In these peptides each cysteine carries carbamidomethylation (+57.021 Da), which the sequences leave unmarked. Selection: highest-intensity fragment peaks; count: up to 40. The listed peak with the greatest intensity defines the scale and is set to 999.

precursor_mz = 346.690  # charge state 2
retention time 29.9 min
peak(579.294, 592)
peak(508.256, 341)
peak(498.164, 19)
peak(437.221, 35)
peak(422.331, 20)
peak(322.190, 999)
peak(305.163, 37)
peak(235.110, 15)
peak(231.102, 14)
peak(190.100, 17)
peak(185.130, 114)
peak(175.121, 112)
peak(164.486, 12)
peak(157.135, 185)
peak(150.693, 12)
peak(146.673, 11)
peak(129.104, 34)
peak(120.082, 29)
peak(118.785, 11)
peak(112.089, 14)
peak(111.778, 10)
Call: IAADFR [favoured, 70%]; else LAADFR [outside chance, 20%]
Mass alone cannot separate the I and L versions.
Identified fragments (best match): imm R-NH3 at 112.089, imm F at 120.082, a2 at 157.135, y1 at 175.121, b2 at 185.130, y2-NH3 at 305.163, y2 at 322.190, y3 at 437.221, y4 at 508.256, y5 at 579.294

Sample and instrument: The sample was prepared from Homo sapiens. The protein sample was treated with trypsin for digestion. Fragmentation: HCD.